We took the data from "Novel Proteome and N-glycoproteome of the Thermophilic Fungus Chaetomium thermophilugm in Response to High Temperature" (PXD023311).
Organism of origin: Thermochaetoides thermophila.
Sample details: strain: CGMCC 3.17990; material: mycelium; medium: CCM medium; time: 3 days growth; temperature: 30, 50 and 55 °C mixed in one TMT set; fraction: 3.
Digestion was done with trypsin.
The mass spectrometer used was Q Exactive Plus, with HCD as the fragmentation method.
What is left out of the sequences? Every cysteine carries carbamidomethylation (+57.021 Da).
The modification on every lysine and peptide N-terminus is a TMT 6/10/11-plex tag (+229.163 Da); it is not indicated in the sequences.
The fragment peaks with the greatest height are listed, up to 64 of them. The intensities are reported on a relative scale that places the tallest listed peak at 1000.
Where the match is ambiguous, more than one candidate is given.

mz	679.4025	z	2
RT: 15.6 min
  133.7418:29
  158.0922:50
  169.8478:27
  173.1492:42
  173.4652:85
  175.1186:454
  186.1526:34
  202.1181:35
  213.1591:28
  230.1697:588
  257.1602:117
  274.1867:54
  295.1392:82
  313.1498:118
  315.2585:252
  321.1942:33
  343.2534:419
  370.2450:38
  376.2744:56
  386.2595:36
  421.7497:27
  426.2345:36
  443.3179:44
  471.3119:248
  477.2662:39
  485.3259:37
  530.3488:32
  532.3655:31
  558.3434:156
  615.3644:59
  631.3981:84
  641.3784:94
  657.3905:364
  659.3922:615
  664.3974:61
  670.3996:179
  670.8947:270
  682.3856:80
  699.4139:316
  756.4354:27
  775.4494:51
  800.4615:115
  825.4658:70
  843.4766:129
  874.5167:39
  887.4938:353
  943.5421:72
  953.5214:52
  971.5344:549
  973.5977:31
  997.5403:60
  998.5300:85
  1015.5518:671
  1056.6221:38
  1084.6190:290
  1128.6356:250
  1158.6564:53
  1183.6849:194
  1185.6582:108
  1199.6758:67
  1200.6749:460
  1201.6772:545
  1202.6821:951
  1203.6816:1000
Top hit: LQSTPSQIVR [very high]
Monoisotopic mass: 1356.7928 Da; Error: -1.7 ppm; Bonds covered: 8 of 9; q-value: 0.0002; Organism: Chaetomium thermophilum
Identified fragments:
y_1-NH3 158.0922
y_1 175.1186
IV internal 213.1591
intact tag 230.1697
y_2-NH3 257.1602
y_2 274.1867
PSQ-H2O internal 295.1392
PSQ internal 313.1498
a_1 315.2585
b_1 343.2534
y_3-NH3 370.2450
PSQI internal 426.2345
a_2 443.3179
b_2 471.3119
a_3 530.3488
b_3 558.3434
a_4 631.3981
b_4-H2O 641.3784
b_4 659.3922
p-H2O 2+ 670.3996
p-NH3 2+ 670.8947
y_6-NH3 682.3856
y_6 699.4139
y_7 800.4615
b_6-H2O 825.4658
b_6 843.4766
y_8 887.4938
a_7 943.5421
b_7-H2O 953.5214
b_7 971.5344
y_9-H2O 997.5403
y_9-NH3 998.5300
y_9 1015.5518
a_8 1056.6221
b_8 1084.6190
b_9 1183.6849